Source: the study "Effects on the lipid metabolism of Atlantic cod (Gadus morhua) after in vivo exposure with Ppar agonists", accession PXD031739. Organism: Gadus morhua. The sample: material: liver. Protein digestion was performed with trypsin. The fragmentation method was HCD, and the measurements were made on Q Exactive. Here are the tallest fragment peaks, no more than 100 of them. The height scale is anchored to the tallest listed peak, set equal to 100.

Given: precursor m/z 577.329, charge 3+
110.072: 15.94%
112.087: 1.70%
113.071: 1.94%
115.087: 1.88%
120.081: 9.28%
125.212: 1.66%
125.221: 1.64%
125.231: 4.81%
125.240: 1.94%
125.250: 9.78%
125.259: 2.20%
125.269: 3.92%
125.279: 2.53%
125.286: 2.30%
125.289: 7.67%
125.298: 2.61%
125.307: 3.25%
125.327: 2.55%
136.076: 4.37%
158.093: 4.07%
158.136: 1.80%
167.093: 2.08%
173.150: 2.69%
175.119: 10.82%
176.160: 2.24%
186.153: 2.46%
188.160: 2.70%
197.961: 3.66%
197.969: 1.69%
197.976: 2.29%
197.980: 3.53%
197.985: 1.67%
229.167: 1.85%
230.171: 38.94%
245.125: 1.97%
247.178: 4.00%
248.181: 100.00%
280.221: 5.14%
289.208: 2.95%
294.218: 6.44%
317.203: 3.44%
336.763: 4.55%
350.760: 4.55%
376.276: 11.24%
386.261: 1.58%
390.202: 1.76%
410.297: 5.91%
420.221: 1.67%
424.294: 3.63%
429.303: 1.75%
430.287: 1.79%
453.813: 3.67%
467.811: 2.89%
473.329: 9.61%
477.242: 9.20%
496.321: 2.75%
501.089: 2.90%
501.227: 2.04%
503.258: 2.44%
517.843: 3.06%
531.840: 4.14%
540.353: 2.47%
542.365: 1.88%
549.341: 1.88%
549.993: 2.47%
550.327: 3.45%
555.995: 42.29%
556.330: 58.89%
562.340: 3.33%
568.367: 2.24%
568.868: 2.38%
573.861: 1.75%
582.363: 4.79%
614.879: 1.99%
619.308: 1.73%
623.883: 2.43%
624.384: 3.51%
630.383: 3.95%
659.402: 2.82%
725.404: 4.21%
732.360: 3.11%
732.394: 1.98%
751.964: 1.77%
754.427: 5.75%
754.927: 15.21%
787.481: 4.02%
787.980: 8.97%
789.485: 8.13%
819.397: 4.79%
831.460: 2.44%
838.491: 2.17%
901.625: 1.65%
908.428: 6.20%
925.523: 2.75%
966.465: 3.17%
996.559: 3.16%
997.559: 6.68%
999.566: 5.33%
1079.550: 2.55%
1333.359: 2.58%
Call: (+229.16)-K(+229.16)LFSGATM(+15.99)ASSR [probable, 90%]
Theoretical neutral mass: 1728.9598 Da
Share of listed intensity explained: 35%
Protein: Mitochondrial dicarboxylate carrier (slc25a10b, A0A8C5C213)
Protein positions: 187-198
Taxon: Gadus morhua
Neutral mass: 1728.965 Da
Residues the ladder does not order: A9-S11
Peak identities:
  112.087 R-NH3 immonium
  120.081 F immonium
  158.093 y1-NH3
  175.119 y1
  230.171 cleaved tag
  245.125 y2-NH3
  294.218 b1^2
  350.760 b2^2
  420.221 y4
  424.294 b3^2
  467.811 b4^2
  496.321 b5^2
  503.258 y5-CH4SO
  531.840 b6^2
  555.995 p-CH4SO^3
  556.330 p-CH4SO^3 M+1
  582.363 b7^2
  732.360 y8-CH4SO
  819.397 y9-CH4SO
  966.465 y10-CH4SO
  1079.550 y11-CH4SO
Looks chimeric with: (+229.16)-C(+57.02)QTLVAK(+229.16)PK(+229.16), charge 3, m/z 578.03; its peaks: y1 376.276, y2 473.329, b3 619.308, b4 732.394, b5 831.460, y4 901.625